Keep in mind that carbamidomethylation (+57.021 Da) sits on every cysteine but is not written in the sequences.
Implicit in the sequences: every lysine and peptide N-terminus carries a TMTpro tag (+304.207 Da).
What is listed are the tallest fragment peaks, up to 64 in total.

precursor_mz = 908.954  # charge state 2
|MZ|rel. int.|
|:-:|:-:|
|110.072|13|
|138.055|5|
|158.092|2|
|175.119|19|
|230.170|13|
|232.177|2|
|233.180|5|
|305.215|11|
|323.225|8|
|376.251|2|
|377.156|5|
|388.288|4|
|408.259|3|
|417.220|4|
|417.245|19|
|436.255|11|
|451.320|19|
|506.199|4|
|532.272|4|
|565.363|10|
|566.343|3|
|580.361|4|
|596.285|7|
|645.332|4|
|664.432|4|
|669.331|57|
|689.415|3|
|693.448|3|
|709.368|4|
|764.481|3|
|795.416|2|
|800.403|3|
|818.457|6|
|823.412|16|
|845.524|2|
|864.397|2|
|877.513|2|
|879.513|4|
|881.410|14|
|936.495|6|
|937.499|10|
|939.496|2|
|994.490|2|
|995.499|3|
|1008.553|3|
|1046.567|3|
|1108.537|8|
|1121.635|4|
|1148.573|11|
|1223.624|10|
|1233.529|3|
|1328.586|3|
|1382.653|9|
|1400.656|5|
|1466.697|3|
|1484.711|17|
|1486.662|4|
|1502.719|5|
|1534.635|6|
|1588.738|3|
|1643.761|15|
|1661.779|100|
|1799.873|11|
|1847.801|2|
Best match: MCINLPDHDLER
Conf.: high
Mods: only the fixed ones
Theoretical neutral mass: 1815.8932 Da
Cleavages seen: 9 of 11
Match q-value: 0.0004
Organism: Python bivittatus
Neutral mass: 1815.893 Da
Order taken from the database: P6-D7, L10-E11
Peak assignments: 175.12 (y1); 417.25 (y3); 532.27 (y4); 669.33 (y5); 881.41 (y7); 994.49 (y8); 1108.54 (y9); 436.26 (b1); 596.29 (b2); 709.37 (b3); 823.41 (b4); 936.50 (b5); 1148.57 (b7); 1400.66 (b9); 158.09 (y1-17); 1382.65 (b9-18); 408.26 (a1); 795.42 (a4); 110.07 (immonium H); 305.22 (tag ion)

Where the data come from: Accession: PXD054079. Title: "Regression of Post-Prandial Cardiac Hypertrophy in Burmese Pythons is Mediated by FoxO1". Species: Python bivittatus. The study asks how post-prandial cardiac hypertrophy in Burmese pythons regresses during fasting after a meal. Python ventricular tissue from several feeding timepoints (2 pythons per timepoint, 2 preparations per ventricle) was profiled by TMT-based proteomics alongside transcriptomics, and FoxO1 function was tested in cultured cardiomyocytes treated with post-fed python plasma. Sample details: material: heart ventricle tissue; mixed: pooled feeding timepoints (TMT multiplex). The digesting enzyme was trypsin. Tandem mass spectra were obtained on Q Exactive HF-X. Note that fragments of known charge are reported as if singly charged.